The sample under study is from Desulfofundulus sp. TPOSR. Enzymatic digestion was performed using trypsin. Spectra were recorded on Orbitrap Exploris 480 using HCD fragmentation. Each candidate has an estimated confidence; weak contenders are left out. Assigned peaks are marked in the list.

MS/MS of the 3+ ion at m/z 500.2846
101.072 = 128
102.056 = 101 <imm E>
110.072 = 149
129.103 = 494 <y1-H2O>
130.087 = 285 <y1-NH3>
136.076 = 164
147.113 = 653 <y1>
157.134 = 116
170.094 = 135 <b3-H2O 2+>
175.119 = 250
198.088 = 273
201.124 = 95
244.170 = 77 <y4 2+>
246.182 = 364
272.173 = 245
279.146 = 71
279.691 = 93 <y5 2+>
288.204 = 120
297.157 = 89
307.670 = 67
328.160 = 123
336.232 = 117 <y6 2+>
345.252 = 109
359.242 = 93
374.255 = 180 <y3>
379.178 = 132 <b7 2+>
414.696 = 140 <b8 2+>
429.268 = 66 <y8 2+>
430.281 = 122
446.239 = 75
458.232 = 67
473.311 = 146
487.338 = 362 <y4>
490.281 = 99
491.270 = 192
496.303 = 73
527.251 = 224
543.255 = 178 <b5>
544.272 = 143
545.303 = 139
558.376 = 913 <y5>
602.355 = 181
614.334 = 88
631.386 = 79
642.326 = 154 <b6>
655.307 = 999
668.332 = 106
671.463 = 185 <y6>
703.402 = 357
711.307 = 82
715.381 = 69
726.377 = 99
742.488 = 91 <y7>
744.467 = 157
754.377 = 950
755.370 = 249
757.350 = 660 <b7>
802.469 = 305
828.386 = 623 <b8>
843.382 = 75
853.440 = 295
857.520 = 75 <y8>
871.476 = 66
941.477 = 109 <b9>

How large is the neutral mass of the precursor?
1497.832 Da, found by subtracting 1.00728 from the m/z and multiplying the difference by 3.

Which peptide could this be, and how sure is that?
AREEGVDALALARK (prob. 0.99)

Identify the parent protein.
Cysteine--tRNA ligase (cysS, A0A1M6G3N2, Desulfofundulus thermosubterraneus), residues 77 to 90.

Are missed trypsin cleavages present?
2: after R2 and R13.

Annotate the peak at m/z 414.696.
At m/z 414.696: b8 2+, corresponding to the first 8 residues (AREEGVDA), charge 2+.

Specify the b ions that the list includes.
b5, b6, b7, b8 and b9.